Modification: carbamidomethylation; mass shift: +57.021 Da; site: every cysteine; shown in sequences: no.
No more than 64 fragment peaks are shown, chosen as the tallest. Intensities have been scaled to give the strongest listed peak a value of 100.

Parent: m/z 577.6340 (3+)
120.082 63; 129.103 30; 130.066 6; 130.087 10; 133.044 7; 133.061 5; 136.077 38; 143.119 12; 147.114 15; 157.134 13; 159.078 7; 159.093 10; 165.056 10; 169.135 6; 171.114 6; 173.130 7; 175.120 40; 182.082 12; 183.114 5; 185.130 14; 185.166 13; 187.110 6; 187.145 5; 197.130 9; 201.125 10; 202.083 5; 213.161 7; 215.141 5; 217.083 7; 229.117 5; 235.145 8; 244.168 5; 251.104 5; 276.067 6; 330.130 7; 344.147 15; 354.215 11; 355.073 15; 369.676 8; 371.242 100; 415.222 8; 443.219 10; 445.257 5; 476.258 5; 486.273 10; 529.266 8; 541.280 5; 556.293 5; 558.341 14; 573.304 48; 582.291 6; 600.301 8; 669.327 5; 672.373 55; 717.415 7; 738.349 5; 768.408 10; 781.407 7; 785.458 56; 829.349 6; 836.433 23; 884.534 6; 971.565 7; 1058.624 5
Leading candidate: LAESAGACSVIVSDPVR - toss-up; or IAESAGACSVIVSDPVR - toss-up
Observed mass: 1729.880 Da
Fragment assignments for the leading candidate:
C(cam) immonium: 133.044
a2: 157.134
internal SA: 159.078
internal PV-CO: 169.135
y1: 175.120
b2: 185.130
internal VI-CO: 185.166
internal SV: 187.110
internal PV: 197.130
internal VI: 213.161
internal ES: 217.083
y3-NH3: 354.215
y3: 371.242
internal IVSD: 415.222
y4: 486.273
b6: 529.266
y5: 573.304
b7-H2O: 582.291
b7: 600.301
y6: 672.373
y7: 785.458
b9-H2O: 829.349
y8: 884.534
y9: 971.565

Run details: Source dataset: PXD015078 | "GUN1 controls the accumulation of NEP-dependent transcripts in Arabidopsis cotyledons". Species sampled: Arabidopsis thaliana. Sample conditions: strain: Col-0; genotype: wild type; material: seedlings (cotyledons); treatment: lincomycin; time: 6 days after sowing; extract: soluble protein fraction. enzyme=trypsin. The instrument in this experiment was Q Exactive.